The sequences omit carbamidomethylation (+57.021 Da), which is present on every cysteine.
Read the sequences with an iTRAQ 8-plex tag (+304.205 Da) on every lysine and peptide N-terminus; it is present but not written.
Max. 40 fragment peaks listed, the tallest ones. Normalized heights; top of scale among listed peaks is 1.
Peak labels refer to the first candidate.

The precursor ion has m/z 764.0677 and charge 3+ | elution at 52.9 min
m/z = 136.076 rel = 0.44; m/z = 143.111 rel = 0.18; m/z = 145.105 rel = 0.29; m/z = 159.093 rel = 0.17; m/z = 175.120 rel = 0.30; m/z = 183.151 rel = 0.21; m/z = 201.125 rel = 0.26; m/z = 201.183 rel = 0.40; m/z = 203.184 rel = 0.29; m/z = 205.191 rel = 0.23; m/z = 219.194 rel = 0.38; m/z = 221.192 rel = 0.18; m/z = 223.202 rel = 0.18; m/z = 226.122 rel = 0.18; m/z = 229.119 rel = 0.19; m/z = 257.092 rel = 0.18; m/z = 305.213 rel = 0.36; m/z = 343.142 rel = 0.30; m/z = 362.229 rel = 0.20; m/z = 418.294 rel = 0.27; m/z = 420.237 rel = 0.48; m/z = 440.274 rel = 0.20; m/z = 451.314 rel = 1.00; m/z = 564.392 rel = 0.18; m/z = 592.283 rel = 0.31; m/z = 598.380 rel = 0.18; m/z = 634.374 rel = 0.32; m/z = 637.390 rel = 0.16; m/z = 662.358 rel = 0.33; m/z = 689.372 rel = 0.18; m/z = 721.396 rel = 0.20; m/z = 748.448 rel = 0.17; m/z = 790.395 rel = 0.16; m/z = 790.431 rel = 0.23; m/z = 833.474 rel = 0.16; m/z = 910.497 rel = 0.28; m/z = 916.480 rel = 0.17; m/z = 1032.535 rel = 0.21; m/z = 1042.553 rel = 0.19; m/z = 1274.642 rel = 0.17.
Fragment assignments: y1 (175.120) | y5 (689.372) | b1 (362.229) | b5 (790.431) | b7 (1032.535) | imm(W) (159.093) | tag ion (305.213)
Ranked matches: {"GLAEDIENEVVQITWNR": "90%"}
Theoretical neutral mass: 2289.1908 Da | Backbone bonds with an ion: 5 of 16 | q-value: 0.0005 | Source protein: 116 kDa U5 small nuclear ribonucleoprotein component (EFTUD2, A0ABI7WSW4) | Protein's organism: Felis catus | Precursor neutral mass: 2289.181 Da

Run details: Sample species: Felis catus. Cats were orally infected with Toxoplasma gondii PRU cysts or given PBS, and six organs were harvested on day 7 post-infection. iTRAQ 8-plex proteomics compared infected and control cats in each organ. Sample conditions: time: 7 days post-infection. The protein sample was treated with trypsin for digestion. Analysis was carried out on TripleTOF 5600.